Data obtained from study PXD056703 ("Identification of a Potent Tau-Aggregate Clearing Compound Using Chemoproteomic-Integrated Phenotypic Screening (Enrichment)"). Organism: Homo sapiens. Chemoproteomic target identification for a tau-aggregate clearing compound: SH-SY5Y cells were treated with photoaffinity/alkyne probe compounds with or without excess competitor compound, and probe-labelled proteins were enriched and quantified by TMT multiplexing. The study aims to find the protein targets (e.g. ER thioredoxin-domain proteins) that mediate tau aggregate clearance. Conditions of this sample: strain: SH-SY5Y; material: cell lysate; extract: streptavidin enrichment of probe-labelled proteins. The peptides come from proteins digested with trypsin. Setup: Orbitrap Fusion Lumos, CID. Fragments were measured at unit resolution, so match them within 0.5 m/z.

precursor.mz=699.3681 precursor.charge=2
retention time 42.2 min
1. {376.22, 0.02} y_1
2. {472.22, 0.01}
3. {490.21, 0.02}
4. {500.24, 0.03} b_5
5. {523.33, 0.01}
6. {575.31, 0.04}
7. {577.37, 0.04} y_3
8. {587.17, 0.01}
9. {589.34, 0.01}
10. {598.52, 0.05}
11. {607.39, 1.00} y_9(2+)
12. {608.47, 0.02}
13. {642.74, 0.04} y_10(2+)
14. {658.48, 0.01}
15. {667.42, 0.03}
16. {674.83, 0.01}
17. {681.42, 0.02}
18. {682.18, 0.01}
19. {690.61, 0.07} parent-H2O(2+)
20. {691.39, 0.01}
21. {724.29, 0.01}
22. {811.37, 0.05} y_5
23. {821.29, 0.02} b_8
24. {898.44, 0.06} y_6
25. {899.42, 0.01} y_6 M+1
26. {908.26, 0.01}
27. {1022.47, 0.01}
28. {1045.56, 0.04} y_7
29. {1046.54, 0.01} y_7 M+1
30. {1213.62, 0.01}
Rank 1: IAPAFSSM(ox)SNK(tmt)
How sure: firm, 99%
Close rivals: nothing close
Chemical formula: C58[13C]4H101N14[15N]O19S | Calculated mass: 1396.7223 Da | Explained intensity: 82% | Bonds covered: 7 of 10 | Species: Homo sapiens | Observed mass: 1396.722 Da | Order not fixed by the main ion series: P3-A4, S7-M8, S9-N10